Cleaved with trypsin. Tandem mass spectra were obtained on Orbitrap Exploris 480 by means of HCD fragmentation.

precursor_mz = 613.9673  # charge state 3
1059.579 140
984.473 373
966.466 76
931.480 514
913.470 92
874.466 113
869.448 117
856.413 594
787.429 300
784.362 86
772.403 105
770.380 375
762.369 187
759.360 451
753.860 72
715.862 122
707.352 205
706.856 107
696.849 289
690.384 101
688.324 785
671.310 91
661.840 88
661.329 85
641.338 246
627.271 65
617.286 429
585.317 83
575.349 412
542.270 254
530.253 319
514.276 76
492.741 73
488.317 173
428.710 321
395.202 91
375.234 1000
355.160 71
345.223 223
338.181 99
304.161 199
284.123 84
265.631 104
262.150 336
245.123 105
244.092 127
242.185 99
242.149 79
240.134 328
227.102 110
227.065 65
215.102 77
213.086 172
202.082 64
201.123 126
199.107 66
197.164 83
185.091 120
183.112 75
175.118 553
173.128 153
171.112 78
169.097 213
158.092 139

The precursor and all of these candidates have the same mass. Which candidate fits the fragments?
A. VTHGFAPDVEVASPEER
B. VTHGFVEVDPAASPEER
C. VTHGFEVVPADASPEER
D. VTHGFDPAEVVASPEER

(B)

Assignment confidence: confident
Assignments:
175.118: y1
304.161: y2
530.253: y4
265.631: y4^2
617.286: y5
688.324: y6
759.360: y7
856.413: y8
428.710: y8^2
201.123: b2
338.181: b3
395.202: b4
542.270: b5
641.338: b6
770.380: b7
869.448: b8
984.473: b9
492.741: b9^2
158.092: y1-NH3
183.112: b2-H2O
966.466: b9-H2O
173.128: a2
514.276: a5
169.097: PA internal
185.091: SP internal
199.107: PE-CO internal
213.086: DP internal
215.102: VD internal
227.102: PE internal
240.134: PAA internal
284.123: DPA internal
355.160: DPAA internal